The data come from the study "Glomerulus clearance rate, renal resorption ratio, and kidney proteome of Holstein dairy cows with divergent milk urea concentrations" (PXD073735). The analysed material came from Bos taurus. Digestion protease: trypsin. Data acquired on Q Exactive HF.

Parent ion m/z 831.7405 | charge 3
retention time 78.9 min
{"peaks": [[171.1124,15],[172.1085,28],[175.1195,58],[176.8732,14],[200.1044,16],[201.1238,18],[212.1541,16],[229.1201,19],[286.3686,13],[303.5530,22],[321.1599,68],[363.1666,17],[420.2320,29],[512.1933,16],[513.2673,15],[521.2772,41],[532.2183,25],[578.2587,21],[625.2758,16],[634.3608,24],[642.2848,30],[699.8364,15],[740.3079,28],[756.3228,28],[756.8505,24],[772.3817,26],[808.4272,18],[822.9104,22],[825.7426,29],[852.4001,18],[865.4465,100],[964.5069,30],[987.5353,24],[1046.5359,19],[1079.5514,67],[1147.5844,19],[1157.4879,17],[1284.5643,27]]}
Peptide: QAYWQIHMDQLDVGSSLTVC(+71.04)K
P(correct): 90%
Elemental formula: C109H169N29O34S2
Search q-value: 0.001
Observed mass: 2492.200 Da
Assignments: 865.4465: y8, 321.1599: y2, 1079.5514: y10, 521.2772: y4, 642.2848: b10-H2O++, 964.5069: y9, 825.7426: precursor-H2O+++, 420.2320: y3, 172.1085: a2, 1284.5643: b10-NH3, 772.3817: b6-H2O, 532.2183: b4-NH3, 634.3608: y5, 578.2587: b9-H2O++, 229.1201: internal-LD, 852.4001: y15++, 808.4272: y7, 201.1238: internal-SL, 363.1666: b3, 200.1044: b2, 512.1933: internal-HMDQ